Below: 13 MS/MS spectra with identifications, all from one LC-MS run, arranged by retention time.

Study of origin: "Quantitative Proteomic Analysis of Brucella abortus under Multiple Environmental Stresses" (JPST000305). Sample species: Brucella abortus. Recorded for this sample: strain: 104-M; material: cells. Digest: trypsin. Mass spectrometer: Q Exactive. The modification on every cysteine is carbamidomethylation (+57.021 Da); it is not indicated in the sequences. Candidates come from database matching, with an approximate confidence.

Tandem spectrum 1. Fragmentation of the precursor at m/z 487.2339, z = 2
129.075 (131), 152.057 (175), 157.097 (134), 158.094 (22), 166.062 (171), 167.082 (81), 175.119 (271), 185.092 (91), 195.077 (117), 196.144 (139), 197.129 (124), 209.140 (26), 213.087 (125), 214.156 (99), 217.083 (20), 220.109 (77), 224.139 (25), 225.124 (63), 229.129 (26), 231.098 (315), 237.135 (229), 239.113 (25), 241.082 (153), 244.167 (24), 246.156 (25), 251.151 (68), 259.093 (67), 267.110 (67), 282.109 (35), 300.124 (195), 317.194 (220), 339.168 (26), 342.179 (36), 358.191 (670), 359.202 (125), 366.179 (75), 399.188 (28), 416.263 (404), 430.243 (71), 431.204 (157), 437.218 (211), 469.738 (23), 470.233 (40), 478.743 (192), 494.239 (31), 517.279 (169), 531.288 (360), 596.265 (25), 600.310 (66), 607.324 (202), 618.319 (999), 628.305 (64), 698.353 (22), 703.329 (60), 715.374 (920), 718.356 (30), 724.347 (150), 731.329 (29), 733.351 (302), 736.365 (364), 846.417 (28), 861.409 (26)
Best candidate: EEPSDVAAR - 0.99
Intensity explained: 53% | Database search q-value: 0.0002 | Taxon: Brucella abortus | Measured neutral mass: 972.453 Da
Fragment ions: PS-CO internal (157.097); y1-NH3 (158.094); PS-H2O internal (167.082); y1 (175.119); PS internal (185.092); y2-NH3 (229.129); a2 (231.098); b2-H2O (241.082); y2 (246.156); b2 (259.093); y3 (317.194); y7(2+) (358.191); PSDV internal (399.188); y4 (416.263); y5 (531.288); y6-H2O (600.310); y6 (618.319); y7-NH3 (698.353); y7 (715.374)

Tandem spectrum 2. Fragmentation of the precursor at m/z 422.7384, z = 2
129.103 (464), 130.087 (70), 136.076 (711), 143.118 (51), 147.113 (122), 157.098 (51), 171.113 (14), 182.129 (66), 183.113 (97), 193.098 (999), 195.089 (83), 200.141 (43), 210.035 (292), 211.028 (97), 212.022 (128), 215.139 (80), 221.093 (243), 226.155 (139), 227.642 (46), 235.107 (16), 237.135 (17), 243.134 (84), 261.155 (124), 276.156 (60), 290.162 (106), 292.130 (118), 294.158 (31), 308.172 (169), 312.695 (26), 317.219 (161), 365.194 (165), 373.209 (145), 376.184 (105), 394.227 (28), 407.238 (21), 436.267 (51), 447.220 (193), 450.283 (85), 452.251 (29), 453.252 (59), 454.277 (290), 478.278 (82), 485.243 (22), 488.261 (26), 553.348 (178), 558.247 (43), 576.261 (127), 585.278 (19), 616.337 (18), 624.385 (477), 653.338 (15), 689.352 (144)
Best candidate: GYAVHGIK - 0.99
Intensity explained: 65% | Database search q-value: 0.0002 | Taxon: Brucella abortus | Measured neutral mass: 843.462 Da
Fragment ions: y1-H2O (129.103); y1-NH3 (130.087); Y immonium (136.076); AV-CO internal (143.118); y1 (147.113); AV internal (171.113); a2 (193.098); HG internal (195.089); b2 (221.093); y4(2+) (227.642); YA internal (235.107); VH internal (237.135); b3 (292.130); VHG internal (294.158); AVH internal (308.172); y6(2+) (312.695); y3 (317.219); AVHG internal (365.194); y7(2+) (394.227); VHGI internal (407.238); y4-H2O (436.267); y4 (454.277); y5 (553.348); b6 (585.278); y6 (624.385)

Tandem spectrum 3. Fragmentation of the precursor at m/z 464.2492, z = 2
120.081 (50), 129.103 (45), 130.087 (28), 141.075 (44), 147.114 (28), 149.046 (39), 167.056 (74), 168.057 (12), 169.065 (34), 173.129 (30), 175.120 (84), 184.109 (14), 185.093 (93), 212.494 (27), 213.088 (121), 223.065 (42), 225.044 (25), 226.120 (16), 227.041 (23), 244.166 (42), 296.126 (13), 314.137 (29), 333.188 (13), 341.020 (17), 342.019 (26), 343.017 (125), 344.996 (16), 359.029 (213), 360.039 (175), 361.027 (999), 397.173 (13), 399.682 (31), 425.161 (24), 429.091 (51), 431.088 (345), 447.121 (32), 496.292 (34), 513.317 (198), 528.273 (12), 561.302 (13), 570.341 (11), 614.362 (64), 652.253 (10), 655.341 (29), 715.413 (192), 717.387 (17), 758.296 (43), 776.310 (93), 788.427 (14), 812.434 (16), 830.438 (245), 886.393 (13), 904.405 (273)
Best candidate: PDTTPQLR - 0.99
Intensity explained: 26% | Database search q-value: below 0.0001 | Taxon: Brucella abortus | Measured neutral mass: 926.484 Da
Fragment ions: y1 (175.120); a2 (185.093); b2 (213.088); b3-H2O (296.126); b3 (314.137); b4-H2O (397.173); y4-NH3 (496.292); y4 (513.317); y5 (614.362); y6 (715.413); y7-H2O (812.434); y7 (830.438)

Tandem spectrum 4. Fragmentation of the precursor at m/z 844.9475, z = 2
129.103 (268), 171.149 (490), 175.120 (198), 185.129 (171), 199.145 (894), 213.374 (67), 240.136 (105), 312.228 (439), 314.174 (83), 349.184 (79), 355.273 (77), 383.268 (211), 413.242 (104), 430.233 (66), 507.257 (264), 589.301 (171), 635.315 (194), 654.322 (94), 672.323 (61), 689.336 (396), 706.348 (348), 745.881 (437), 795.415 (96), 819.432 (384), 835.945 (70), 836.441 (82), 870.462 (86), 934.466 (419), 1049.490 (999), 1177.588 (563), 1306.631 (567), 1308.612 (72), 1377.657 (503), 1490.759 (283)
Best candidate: VVLAEKDDLAQGTSSR - 0.99
Intensity explained: 92% | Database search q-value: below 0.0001 | Taxon: Brucella abortus | Measured neutral mass: 1687.880 Da
Fragment ions: a2 (171.149); y1 (175.120); LA internal (185.129); b2 (199.145); b3 (312.228); LAE internal (314.174); y3 (349.184); a4 (355.273); b4 (383.268); VLAE internal (413.242); y5 (507.257); y11(2+) (589.301); y6 (635.315); y13(2+) (689.336); y7 (706.348); y14(2+) (745.881); y15(2+) (795.415); y8 (819.432); precursor-H2O(2+) (835.945); precursor-NH3(2+) (836.441); b8 (870.462); y9 (934.466); y10 (1049.490); y11 (1177.588); y12 (1306.631); y13 (1377.657); y14 (1490.759)

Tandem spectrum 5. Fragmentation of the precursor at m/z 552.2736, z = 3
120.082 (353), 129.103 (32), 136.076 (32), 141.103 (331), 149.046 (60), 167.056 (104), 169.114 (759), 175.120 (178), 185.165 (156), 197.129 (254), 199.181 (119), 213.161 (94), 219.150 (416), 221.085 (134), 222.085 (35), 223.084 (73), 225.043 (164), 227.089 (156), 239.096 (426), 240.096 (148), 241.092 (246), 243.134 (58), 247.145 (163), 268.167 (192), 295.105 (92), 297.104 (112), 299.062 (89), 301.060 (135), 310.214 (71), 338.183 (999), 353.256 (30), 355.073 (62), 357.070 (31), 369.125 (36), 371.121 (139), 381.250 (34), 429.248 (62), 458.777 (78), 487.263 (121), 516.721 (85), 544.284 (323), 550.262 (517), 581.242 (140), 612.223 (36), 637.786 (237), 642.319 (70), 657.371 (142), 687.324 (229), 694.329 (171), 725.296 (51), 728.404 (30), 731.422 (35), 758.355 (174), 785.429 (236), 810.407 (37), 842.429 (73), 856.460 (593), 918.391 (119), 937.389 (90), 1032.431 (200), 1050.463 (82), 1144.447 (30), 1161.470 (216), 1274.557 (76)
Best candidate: APVIIENCAHPDYR - 0.99
Intensity explained: 38% | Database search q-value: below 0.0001 | Taxon: Brucella abortus | Measured neutral mass: 1653.799 Da
Fragment ions: Y immonium (136.076); a2 (141.103); y1 (175.120); b3 (268.167); PVI internal (310.214); y2 (338.183); a4 (353.256); b4 (381.250); y8(2+) (516.721); y4 (550.262); y9(2+) (581.242); y10(2+) (637.786); y5 (687.324); y11(2+) (694.329); y6 (758.355); y7 (918.391); y8 (1032.431); y9-NH3 (1144.447); y9 (1161.470); y10 (1274.557)

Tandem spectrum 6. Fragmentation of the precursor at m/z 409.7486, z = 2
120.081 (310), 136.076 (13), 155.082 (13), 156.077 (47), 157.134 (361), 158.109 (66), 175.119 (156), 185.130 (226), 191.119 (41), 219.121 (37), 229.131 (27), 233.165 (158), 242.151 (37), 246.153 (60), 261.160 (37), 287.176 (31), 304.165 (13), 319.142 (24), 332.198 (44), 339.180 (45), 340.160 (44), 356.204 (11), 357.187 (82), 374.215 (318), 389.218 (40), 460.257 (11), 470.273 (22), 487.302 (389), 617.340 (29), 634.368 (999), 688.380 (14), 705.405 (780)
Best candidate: IAFIQAR - 0.99
Intensity explained: 90% | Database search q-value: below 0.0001 | Taxon: Brucella abortus | Measured neutral mass: 817.483 Da
Fragment ions: F immonium (120.081); a2 (157.134); y1 (175.119); b2 (185.130); y2-NH3 (229.131); FI-CO internal (233.165); IQ internal (242.151); FI internal (261.160); b3 (332.198); y3-H2O (356.204); y3-NH3 (357.187); y3 (374.215); FIQ internal (389.218); AFIQ internal (460.257); y4-NH3 (470.273); y4 (487.302); y5-NH3 (617.340); y5 (634.368); y6-NH3 (688.380); y6 (705.405)

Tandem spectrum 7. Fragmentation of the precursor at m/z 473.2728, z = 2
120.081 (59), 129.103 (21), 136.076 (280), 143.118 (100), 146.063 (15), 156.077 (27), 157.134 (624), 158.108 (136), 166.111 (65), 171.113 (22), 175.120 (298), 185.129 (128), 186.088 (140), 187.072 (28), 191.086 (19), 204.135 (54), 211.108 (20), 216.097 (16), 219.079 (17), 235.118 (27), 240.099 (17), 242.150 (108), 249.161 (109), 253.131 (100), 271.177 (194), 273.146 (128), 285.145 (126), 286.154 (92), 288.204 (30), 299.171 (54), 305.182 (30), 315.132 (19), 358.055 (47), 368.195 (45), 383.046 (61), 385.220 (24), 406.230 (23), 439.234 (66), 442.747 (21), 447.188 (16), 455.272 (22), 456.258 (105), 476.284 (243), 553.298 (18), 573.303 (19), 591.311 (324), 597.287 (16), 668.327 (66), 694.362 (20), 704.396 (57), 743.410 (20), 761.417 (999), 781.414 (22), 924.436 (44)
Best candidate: AIGIDTSLR - 0.99
Intensity explained: 59% | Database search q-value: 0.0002 | Taxon: Brucella abortus | Measured neutral mass: 944.531 Da
Fragment ions: IG-CO internal (143.118); a2 (157.134); IG internal (171.113); y1 (175.120); b2 (185.129); b3 (242.150); y2-NH3 (271.177); y2 (288.204); y4 (476.284); b6-H2O (553.298); y5-H2O (573.303); y5 (591.311); y6 (704.396); y7-H2O (743.410); y7 (761.417)

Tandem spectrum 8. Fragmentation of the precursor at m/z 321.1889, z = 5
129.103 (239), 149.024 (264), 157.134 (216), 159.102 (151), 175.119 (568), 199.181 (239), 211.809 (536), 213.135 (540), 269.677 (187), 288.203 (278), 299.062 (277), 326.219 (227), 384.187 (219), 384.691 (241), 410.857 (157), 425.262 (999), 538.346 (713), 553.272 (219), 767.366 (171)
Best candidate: TKDHAVDIALLHLR - 0.99
Intensity explained: 64% | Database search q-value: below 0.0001 | Taxon: Brucella abortus | Measured neutral mass: 1600.908 Da
Fragment ions: y1 (175.119); y3(2+) (213.135); y4(2+) (269.677); y2 (288.203); y5(2+) (326.219); b7(2+) (384.187); y3 (425.262); y4 (538.346); b5 (553.272); b7 (767.366)

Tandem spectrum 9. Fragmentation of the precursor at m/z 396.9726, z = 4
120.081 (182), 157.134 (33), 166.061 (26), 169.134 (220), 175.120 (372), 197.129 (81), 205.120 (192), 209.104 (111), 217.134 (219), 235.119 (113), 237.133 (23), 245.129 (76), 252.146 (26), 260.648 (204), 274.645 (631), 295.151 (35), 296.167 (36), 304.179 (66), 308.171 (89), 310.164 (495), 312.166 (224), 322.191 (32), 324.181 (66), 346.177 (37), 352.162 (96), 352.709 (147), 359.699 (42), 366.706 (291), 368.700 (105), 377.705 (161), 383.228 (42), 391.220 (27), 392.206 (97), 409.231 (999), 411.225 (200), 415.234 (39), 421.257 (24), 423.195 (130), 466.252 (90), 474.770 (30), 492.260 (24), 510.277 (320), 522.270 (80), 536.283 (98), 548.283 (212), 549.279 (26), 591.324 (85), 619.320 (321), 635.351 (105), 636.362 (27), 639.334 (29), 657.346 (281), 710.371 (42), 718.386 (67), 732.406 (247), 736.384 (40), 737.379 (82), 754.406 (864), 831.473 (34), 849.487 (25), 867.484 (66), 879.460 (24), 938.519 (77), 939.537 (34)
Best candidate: VPVDVHALPFTPHR - 0.99
Intensity explained: 65% | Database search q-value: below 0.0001 | Taxon: Brucella abortus | Measured neutral mass: 1583.861 Da
Fragment ions: F immonium (120.081); a2 (169.134); y1 (175.120); b2 (197.129); y3(2+) (205.120); HA internal (209.104); PF-CO internal (217.134); PH internal (235.119); VH internal (237.133); PF internal (245.129); y2-NH3 (295.151); VHA internal (308.171); HAL internal (322.191); b6(2+) (324.181); PFT internal (346.177); DVH internal (352.162); b7(2+) (359.699); y6-H2O(2+) (368.700); y6(2+) (377.705); a4 (383.228); y3-H2O (391.220); y3-NH3 (392.206); y3 (409.231); b4 (411.225); VHAL internal (421.257); y4 (510.277); PVDVH internal (548.283); PVDVHA internal (619.320); y5-H2O (639.334); y5 (657.346); b7 (718.386); y6-H2O (736.384); y6-NH3 (737.379); y6 (754.406); b8 (831.473); y7-H2O (849.487); y7 (867.484); y8 (938.519)

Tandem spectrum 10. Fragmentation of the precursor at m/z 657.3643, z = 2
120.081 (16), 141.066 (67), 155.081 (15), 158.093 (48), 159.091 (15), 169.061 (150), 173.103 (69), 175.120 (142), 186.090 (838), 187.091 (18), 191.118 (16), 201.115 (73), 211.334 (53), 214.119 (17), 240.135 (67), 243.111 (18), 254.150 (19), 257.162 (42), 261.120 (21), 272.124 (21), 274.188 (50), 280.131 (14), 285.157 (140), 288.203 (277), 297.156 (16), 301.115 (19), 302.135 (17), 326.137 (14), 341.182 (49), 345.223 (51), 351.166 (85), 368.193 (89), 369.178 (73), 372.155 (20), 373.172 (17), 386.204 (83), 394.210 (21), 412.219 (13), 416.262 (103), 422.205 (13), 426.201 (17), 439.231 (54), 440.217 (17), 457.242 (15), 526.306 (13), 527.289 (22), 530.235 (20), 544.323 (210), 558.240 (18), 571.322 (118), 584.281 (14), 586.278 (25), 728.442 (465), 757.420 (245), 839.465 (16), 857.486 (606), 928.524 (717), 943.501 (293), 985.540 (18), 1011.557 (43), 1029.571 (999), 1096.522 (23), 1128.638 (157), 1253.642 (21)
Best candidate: ANVTAEAIQAAVR - 0.99
Intensity explained: 74% | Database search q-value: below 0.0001 | Taxon: Brucella abortus | Measured neutral mass: 1312.714 Da
Fragment ions: a2 (158.093); b2-NH3 (169.061); y1 (175.120); b2 (186.090); b2 13C (187.091); NV internal (214.119); a3 (257.162); AEA internal (272.124); y2 (274.188); b3 (285.157); TAE internal (302.135); y3 (345.223); b4-H2O (368.193); b4-NH3 (369.178); TAEA internal (373.172); b4 (386.204); y4 (416.262); b5-H2O (439.231); b5-NH3 (440.217); b5 (457.242); y5-NH3 (527.289); y5 (544.323); b6 (586.278); y7 (728.442); y8 (857.486); y9 (928.524); y10-H2O (1011.557); y10 (1029.571); y11 (1128.638)

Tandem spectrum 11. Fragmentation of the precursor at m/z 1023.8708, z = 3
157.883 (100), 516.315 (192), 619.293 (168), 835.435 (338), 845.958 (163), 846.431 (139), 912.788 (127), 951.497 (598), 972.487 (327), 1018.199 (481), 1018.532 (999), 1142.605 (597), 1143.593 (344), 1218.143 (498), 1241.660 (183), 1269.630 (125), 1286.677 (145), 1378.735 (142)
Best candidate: QAADLHSSTINQIAIQHVAVHGFDAQVAK - 0.90
Intensity explained: 66% | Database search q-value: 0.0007 | Taxon: Brucella abortus | Measured neutral mass: 3068.591 Da
Fragment ions: y5 (516.315); b6-NH3 (619.293); y8 (835.435); y16(2+) (845.958); b16(2+) (846.431); y9 (972.487); precursor-NH3(3+) (1018.199); precursor-NH3(3+) 13C (1018.532); y11 (1142.605); y12 (1241.660); y13 (1378.735)

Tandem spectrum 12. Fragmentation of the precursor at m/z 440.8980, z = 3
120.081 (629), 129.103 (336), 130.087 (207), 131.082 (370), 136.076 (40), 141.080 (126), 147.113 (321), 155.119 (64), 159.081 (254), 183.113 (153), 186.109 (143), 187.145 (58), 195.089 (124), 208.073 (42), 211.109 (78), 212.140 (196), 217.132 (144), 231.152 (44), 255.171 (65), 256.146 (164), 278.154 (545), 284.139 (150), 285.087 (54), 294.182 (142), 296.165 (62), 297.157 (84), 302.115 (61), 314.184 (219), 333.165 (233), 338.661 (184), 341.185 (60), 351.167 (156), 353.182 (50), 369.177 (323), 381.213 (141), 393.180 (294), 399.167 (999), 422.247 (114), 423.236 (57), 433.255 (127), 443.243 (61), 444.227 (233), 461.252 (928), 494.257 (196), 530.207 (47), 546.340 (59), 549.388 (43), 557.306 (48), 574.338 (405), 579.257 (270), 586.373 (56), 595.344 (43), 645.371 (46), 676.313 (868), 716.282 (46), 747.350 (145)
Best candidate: KGQFLAPWDMK - 0.99
Intensity explained: 67% | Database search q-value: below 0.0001 | Taxon: Brucella abortus | Measured neutral mass: 1319.672 Da
Fragment ions: F immonium (120.081); y1-H2O (129.103); y1-NH3 (130.087); y1 (147.113); PW-CO internal (256.146); y2 (278.154); PW internal (284.139); b3-NH3 (297.157); WD internal (302.115); b3 (314.184); y5(2+) (338.661); y3 (393.180); PWD internal (399.167); a4 (433.255); b4-H2O (443.243); b4-NH3 (444.227); b4 (461.252); PWDM internal (530.207); a5 (546.340); b5-NH3 (557.306); b5 (574.338); y4 (579.257); b6 (645.371); y5 (676.313); y6 (747.350)

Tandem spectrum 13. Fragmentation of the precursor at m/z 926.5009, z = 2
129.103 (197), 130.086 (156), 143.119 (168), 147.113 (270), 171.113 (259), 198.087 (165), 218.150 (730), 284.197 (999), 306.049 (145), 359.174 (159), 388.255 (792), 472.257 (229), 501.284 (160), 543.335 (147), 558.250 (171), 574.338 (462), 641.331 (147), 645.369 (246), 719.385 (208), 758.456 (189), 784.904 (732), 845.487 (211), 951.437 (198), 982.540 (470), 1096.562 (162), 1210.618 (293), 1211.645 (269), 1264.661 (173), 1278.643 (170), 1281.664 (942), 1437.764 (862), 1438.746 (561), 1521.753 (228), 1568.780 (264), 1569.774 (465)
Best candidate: GLIMGVANNHSLAWGIAK - 0.99
Intensity explained: 84% | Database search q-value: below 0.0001 | Taxon: Brucella abortus | Measured neutral mass: 1850.987 Da
Fragment ions: y1-H2O (129.103); y1-NH3 (130.086); a2 (143.119); y1 (147.113); b2 (171.113); y2 (218.150); b3 (284.197); MGVA internal (359.174); y4 (388.255); b5 (472.257); y5 (574.338); y12(2+) (641.331); y6 (645.369); y14(2+) (719.385); y7 (758.456); y15(2+) (784.904); y8 (845.487); y9 (982.540); y11 (1210.618); y12-NH3 (1264.661); b13 (1278.643); y12 (1281.664); y14 (1437.764); b15 (1521.753); y15 (1568.780); y15 13C (1569.774)